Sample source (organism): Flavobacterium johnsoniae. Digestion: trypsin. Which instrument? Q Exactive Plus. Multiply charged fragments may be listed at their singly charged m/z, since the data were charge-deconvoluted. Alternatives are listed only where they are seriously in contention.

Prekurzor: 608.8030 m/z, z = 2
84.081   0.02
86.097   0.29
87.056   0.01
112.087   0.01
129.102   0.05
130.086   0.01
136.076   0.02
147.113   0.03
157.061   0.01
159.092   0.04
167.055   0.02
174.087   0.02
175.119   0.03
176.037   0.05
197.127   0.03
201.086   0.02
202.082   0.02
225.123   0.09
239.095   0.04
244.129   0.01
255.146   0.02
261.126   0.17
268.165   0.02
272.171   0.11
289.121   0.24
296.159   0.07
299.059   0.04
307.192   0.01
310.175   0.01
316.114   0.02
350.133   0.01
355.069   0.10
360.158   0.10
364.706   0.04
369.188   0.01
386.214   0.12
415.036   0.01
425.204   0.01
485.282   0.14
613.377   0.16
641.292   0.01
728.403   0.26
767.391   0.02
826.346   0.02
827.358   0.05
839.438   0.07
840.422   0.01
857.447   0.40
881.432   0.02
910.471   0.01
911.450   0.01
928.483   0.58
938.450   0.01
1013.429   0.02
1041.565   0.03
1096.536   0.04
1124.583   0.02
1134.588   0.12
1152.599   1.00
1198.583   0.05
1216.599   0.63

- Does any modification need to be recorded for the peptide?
  Yes, report formylation on the N-terminus and oxidation on M1.

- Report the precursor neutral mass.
  The calculation (m/z − 1.00728) × 2 returns 1215.591 Da.

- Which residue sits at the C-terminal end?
  R, that is, arginine.

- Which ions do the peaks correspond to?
  immonium K-NH3 = 84.081; immonium L/I = 86.097; immonium N = 87.056; immonium R-NH3 = 112.087; y1+ = 175.119; b1+ = 176.037; internal AE = 201.086; b2-CH4SO+ = 225.123; internal DK = 244.129; y2-NH3+ = 255.146; a2+ = 261.126; y2+ = 272.171; b2+ = 289.121; b3-CH4SO+ = 296.159; y5++ = 307.192; internal AED = 316.114; b3+ = 360.158; y6++ = 364.706; y3-NH3+ = 369.188; y3+ = 386.214; b4-CH4SO+ = 425.204; y4+ = 485.282; y5+ = 613.377; y6+ = 728.403; b7-CH4SO+ = 767.391; y7-H2O+ = 839.438; y7-NH3+ = 840.422; y7+ = 857.447; b8-CH4SO+ = 881.432; y8-H2O+ = 910.471; y8-NH3+ = 911.450; y8+ = 928.483; y9+ = 1041.565; precursor+ = 1216.599

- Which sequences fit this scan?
  (+27.99)-M(+15.99)IAEDKVNPR (fairly confident, 90%)

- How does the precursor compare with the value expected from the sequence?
  Since the calculated m/z is 608.8032, the error works out to -0.3 ppm.

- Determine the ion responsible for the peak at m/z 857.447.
  Peak at m/z 857.447, assigned y7+: the last 7 residues (EDKVNPR), charge 1+.

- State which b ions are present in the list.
  b1, b2 and b3.

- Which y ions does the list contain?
  y1, y2, y3, y4, y5, y6, y7, y8 and y9.